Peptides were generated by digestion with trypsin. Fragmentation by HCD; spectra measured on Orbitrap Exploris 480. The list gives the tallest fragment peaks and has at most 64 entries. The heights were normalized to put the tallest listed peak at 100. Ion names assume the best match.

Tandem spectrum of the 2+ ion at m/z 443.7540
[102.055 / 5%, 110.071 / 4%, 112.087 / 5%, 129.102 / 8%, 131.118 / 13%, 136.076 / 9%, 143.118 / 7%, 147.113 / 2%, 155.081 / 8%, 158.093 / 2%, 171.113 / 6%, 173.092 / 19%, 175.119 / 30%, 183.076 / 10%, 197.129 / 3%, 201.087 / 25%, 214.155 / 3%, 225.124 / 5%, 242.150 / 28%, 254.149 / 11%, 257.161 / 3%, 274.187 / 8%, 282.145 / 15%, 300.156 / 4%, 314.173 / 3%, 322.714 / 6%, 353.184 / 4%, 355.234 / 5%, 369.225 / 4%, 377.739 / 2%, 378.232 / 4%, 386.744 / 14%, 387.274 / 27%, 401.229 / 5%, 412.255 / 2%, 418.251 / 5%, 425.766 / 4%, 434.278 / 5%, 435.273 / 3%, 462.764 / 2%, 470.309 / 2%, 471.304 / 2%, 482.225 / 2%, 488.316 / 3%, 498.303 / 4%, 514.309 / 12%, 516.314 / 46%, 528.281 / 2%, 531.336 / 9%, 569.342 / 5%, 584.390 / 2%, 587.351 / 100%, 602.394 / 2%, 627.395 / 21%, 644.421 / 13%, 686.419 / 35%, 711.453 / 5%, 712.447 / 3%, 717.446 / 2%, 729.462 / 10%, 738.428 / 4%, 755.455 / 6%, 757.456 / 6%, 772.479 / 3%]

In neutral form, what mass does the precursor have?
885.493 Da, i.e. (m/z − 1.00728) × 2.

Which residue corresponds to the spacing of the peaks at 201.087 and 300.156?
The residue matching the gap of 99.069 is valine (V), residue mass 99.068.

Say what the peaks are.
{"102.055": "a1", "112.087": "imm(R-NH3)", "143.118": "int AV-CO", "158.093": "y1-NH3", "171.113": "int AV", "173.092": "a2", "175.119": "y1", "183.076": "b2-H2O", "201.087": "b2", "242.150": "int AVA", "257.161": "y2-NH3", "274.187": "y2", "282.145": "b3-H2O", "300.156": "b3", "314.173": "int AEL", "353.184": "b4-H2O", "387.274": "y3", "482.225": "b5-H2O", "498.303": "y4-H2O", "516.314": "y4", "569.342": "y5-H2O", "587.351": "y5", "686.419": "y6", "757.456": "y7"}

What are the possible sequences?
EAVAELVR
Confidence: 0.99

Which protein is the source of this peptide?
Endonuclease/exonuclease/phosphatase (Amuc_1518, B2ULF2), residues 97 to 104.